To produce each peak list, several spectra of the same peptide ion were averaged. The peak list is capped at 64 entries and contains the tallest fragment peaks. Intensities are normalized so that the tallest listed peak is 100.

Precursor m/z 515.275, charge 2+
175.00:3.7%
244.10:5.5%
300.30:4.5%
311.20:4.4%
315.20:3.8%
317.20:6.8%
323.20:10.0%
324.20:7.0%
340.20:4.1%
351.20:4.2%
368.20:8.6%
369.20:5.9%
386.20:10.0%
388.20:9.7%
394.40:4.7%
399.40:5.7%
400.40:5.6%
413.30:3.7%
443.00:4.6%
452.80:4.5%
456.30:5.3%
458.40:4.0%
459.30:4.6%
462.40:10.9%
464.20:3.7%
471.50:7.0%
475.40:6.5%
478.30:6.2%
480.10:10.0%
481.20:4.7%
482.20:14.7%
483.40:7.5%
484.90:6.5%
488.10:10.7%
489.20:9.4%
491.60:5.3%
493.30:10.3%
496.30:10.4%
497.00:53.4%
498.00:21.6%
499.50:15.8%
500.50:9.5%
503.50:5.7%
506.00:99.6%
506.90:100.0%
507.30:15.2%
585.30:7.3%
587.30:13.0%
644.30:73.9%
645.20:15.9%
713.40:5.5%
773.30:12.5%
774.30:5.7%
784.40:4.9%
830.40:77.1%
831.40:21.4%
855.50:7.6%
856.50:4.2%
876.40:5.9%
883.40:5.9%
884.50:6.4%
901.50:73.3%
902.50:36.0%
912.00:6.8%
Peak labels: y1 (175.00), y3 (317.20), b4-H2O (368.20), b4 (386.20), y4 (388.20), y5 (459.30), b6-H2O (496.30), p-H2O++ (506.00), y7 (587.30), y8 (644.30), y8 isotope (645.20), b9 (713.40), y9 (773.30), y9 isotope (774.30), b10 (784.40), y10 (830.40), y10 isotope (831.40), b11 (855.50), b11 isotope (856.50), y11-H2O (883.40), y11 (901.50), y11 isotope (902.50)
ID: KAGEGAGAAAAR (0.99)
Modifications: none | Calculated monoisotopic mass: 1028.5363 Da | Matched intensity: 53% | Bonds covered: 10 of 11 | Taxon: Schizosaccharomyces pombe | Order not shown by the fragments: A6-G7

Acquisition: The sample comes from Schizosaccharomyces pombe. The technique used to fragment the peptides was CID. MS2 resolution: low (0.5 m/z tolerance).